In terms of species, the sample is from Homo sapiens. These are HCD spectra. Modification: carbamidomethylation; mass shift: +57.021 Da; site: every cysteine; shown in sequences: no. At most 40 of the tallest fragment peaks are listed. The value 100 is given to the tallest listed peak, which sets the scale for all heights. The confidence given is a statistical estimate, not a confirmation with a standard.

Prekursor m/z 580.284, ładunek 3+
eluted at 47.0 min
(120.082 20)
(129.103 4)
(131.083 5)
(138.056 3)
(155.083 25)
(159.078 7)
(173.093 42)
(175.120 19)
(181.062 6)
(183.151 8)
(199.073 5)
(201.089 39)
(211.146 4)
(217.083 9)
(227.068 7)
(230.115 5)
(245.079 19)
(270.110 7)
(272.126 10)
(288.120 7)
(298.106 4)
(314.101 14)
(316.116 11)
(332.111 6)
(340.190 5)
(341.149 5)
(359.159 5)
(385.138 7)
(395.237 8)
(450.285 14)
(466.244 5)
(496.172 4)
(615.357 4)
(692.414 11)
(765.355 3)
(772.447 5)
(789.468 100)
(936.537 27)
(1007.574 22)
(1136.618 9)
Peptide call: AEDESAEAFPLEFKR (firm)
Modifications: none; Bond coverage: 9 of 14; Source protein: Pro-opiomelanocortin (POMC, P01189); Position in protein: 164-178; Taxon: Homo sapiens; Residues the ladder does not order: A1-E2, E4-A6, L11-E12, F13-K14
Explained peaks: [(120.082, "imm(F)"), (131.083, "SA-28 internal"), (159.078, "SA internal"), (173.093, "a2"), (175.120, "y1"), (183.151, "PL-28 internal"), (199.073, "ES-18 internal"), (201.089, "b2"), (211.146, "PL internal"), (217.083, "ES internal"), (227.068, "ED-18 internal"), (245.079, "ED internal"), (272.126, "AEA internal"), (288.120, "a3"), (298.106, "b3-18"), (314.101, "DES-18 internal"), (316.116, "b3"), (332.111, "DES internal"), (340.190, "PLE internal"), (359.159, "SAEA internal"), (395.237, "y6^2"), (450.285, "y3"), (615.357, "PLEFK internal"), (692.414, "y5"), (772.447, "y6-17"), (789.468, "y6"), (936.537, "y7"), (1007.574, "y8"), (1136.618, "y9")]